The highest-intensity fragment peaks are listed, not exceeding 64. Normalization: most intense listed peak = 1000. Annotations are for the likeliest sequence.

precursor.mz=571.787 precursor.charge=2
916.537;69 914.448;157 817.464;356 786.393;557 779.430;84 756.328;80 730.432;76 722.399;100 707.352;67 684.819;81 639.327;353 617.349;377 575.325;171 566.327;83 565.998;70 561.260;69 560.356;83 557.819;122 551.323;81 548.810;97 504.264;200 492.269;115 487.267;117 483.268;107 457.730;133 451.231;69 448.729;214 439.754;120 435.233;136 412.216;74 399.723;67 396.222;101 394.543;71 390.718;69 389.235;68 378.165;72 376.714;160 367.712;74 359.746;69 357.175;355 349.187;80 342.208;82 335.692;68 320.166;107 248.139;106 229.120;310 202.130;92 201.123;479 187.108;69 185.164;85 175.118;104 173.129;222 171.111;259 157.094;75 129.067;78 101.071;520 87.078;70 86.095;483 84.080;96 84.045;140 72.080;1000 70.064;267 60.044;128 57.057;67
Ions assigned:
ion	m/z
y1	175.12
y3	435.23
y5	639.33
y5²⁺	320.17
y6	786.39
y7	914.45
y7²⁺	457.73
b2	229.12
b3	357.18
b5	561.26
y5-CH4SO	575.33
y6-CH4SO	722.40
a2	201.12
Imm-Q-NH3	84.05
Imm-L/I	86.10
Imm-Q	101.07
Leading candidate: DLQFGFM(ox)LR
ID confidence: high, 99%
Calculated monoisotopic mass: 1141.5590 Da
Intensity explained: 40%
Bond coverage: 6 of 8
Source protein: Cytochrome B6 (petB, I3R2S4)
Neutral mass: 1141.559 Da

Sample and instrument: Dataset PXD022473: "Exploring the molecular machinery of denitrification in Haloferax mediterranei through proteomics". Taxon: Haloferax mediterranei ATCC 33500. The proteins were cleaved with trypsin. Fragmentation was done with CID.